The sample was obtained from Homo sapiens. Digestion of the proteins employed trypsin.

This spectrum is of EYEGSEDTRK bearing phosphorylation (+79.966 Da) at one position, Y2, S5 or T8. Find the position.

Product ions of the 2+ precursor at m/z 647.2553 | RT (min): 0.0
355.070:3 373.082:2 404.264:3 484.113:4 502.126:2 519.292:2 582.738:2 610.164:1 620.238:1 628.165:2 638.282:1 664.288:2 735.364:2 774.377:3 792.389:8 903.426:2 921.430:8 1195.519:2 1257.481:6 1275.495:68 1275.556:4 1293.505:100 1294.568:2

Modification at Y2 explains b3 at 502.126, y7 at 792.389 and y8 at 921.430; modification at S5 does not. For y3 at 404.264, y7 at 792.389 and y8 at 921.430, Y2 gives a match and placement on T8 gives none. The modification is located at Y2, i.e. EY[Phospho]EGSEDTRK.

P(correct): 99%
Marked peaks: 355.070 b2-H2O; 373.082 b2; 404.264 y3; 484.113 b3-H2O; 502.126 b3; 519.292 y4; 582.738 y9 2+; 628.165 b5-H2O; 735.364 y6; 774.377 y7-H2O; 792.389 y7; 903.426 y8-H2O; 921.430 y8; 1293.505 precursor